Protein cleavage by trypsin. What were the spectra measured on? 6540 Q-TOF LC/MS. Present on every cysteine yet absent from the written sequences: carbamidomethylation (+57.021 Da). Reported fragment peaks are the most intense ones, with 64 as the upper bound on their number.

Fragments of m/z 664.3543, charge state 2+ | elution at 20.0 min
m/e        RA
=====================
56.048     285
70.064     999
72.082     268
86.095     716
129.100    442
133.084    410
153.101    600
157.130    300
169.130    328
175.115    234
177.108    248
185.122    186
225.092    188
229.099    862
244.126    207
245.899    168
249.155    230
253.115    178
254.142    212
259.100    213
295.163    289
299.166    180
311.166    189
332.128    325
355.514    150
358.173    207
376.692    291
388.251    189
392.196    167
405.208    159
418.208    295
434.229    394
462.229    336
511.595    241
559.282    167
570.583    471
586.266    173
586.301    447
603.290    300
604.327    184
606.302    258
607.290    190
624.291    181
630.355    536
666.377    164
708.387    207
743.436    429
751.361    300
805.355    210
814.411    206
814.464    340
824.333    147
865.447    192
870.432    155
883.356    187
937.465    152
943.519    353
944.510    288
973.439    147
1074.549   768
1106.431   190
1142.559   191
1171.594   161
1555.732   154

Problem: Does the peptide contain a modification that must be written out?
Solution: Negative.

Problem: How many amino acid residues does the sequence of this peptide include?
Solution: The peptide has 12 residues.

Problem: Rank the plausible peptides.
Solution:
  GVPMEAIVEQVR (fairly high, 90%)

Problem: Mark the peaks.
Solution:
imm P	70.064
imm V	72.082
imm L/I	86.095
a2	129.100
y1	175.115
b3	254.142
y10^2	586.301
y5	630.355
y6	743.436
y7	814.464
y8	943.519
y8 iso1	944.510
y9	1074.549
y10	1171.594

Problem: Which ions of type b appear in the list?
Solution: b3.

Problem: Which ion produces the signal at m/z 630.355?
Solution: Assignment for m/z 630.355: y5, i.e. the last 5 residues (VEQVR), charge 1+.

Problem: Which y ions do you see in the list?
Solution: y1, y5, y6, y7, y8, y9 and y10.